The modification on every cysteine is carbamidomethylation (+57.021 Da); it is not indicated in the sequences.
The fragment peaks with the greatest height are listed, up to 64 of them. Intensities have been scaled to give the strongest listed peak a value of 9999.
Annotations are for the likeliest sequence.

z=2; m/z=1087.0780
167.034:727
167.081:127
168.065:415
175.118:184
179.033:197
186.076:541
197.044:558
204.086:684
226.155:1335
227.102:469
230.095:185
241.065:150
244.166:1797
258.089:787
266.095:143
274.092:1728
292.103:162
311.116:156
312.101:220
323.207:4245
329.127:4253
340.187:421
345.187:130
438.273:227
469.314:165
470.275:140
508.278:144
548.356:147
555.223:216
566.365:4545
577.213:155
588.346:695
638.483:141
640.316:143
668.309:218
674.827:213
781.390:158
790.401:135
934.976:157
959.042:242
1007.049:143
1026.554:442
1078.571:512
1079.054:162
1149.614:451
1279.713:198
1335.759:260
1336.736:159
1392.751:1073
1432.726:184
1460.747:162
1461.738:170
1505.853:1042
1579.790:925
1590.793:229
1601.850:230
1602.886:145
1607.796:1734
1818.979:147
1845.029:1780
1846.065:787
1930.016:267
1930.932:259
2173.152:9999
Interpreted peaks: no assignments
Match: unidentified
Measured neutral mass: 2172.141 Da

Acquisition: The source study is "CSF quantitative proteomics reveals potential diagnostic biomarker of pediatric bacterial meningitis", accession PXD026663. Sample: Homo sapiens. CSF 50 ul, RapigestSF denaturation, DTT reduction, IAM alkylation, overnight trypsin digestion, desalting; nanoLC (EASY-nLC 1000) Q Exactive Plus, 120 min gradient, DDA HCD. The enzyme used for digestion was trypsin. The peak lists were processed by MaxQuant, which moves fragments of known charge to their 1+ m/z.